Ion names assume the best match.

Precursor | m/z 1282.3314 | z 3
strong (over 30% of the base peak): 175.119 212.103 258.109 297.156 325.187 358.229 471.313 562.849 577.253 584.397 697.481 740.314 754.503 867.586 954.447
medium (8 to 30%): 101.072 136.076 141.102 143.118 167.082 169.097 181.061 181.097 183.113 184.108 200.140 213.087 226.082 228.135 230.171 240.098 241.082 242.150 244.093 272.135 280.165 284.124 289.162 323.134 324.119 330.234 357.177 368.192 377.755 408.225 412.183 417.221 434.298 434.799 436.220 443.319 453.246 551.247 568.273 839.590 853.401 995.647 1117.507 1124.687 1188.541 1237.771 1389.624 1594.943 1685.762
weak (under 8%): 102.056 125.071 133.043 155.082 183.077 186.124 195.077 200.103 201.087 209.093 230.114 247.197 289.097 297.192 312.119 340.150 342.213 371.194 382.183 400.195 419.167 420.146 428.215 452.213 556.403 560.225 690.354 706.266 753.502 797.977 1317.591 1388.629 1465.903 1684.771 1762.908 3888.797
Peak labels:
PN internal: 212.103
b5: 754.503
b3: 584.397
y5: 740.314
b1: 358.229
b2: 471.313
y4: 577.253
b4: 697.481
b6: 867.586
PNI internal: 325.187
y7: 954.447
PAQ internal: 297.156
y1: 175.119
QE internal: 258.109
PNIQD internal: 568.273
intact tag: 230.171
b8: 1124.687
a1: 330.234
y2: 289.162
NE-H2O internal: 226.082
NE internal: 244.093
y3: 417.221
y6: 853.401
Q immonium: 101.072
Y immonium: 136.076
LN internal: 228.135
LN-CO internal: 200.140
LNE internal: 357.177
PA internal: 169.097
a2: 443.319
PA-CO internal: 141.102
b7: 995.647
y8: 1117.507
QE-H2O internal: 240.098
PNIQ internal: 453.246
DP internal: 213.087
y9: 1188.541
a6: 839.590
b9: 1237.771
y2-NH3: 272.135
IQ internal: 242.150
PAQA internal: 368.192
PN-CO internal: 184.108
QDPA internal: 412.183
DPA internal: 284.124
AQ internal: 200.103
y10: 1317.591
a3: 556.403
AE internal: 201.087
C[Carbamidomethyl]Q internal: 289.097
IQE internal: 371.194
y4-NH3: 560.225
E immonium: 102.056
y14: 1684.771
y3-NH3: 400.195
AE-H2O internal: 183.077
GIQE internal: 428.215
y11: 1388.629
QE-CO internal: 230.114
C(cam) immonium: 133.043
Assignment: [TMT6plex]-QILLGIQELLNEPNIQDPAQAEAYTIYC[Carbamidomethyl]QNR 99%
Modified residues: a TMT 6/10/11-plex tag on the N-terminus and carbamidomethylation on C28; Chemical formula: C166[13C]4H271N44[15N]O54S; Precursor mass error: +1.4 ppm; Explained intensity: 81%; Bonds covered: 21 of 30; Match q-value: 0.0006; Residues the ladder does not order: L10-D17, P18-Q20

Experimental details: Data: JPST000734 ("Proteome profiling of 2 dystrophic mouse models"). The sample derives from Mus musculus. Experimental condition: strain: C57BL/6 background; material: tibialis anterior muscle; health: mixed: healthy and Duchenne muscular dystrophy models; time: 80 weeks of age; multiplexed genotypes: wild type, mdx, mdx52 (3 mice each); fraction: IEF fraction 18. Peptides were generated by digestion with trypsin. MS instrument: Q Exactive | fragmentation: HCD.